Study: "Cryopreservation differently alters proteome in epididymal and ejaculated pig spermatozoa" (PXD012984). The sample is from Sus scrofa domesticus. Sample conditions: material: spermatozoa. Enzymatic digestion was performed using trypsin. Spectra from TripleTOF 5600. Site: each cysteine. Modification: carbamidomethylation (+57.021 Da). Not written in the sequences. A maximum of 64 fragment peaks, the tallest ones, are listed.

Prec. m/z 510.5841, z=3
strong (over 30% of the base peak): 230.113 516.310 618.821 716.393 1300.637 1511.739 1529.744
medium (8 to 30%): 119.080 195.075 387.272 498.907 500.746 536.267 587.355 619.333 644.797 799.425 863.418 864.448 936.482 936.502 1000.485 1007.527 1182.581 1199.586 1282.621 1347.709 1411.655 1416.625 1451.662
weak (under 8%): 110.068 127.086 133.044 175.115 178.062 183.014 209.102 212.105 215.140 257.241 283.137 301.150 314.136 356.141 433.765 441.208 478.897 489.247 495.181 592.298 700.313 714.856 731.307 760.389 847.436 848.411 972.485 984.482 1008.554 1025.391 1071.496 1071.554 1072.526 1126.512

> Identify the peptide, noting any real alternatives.
1) TQTQAHM(ox)EAEVLR (almost certain)

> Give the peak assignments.
387.272 y(3), 516.310 y(4), 587.355 y(5), 716.393 y(6), 863.418 y(7), 1000.485 y(8), 500.746 y(8)++, 536.267 y(9)++, 1199.586 y(10), 1300.637 y(11), 714.856 y(12)++, 230.113 b(2), 1007.527 y(9)-CH4SO, 1282.621 y(11)-H2O, 1411.655 y(12)-NH3, 212.105 b(2)-H2O, 314.136 b(3)-NH3, 441.208 b(4)-H2O, 1529.744 p, 209.102 internal AH, 301.150 internal TQA, 356.141 internal AHM(ox)

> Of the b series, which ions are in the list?
b2.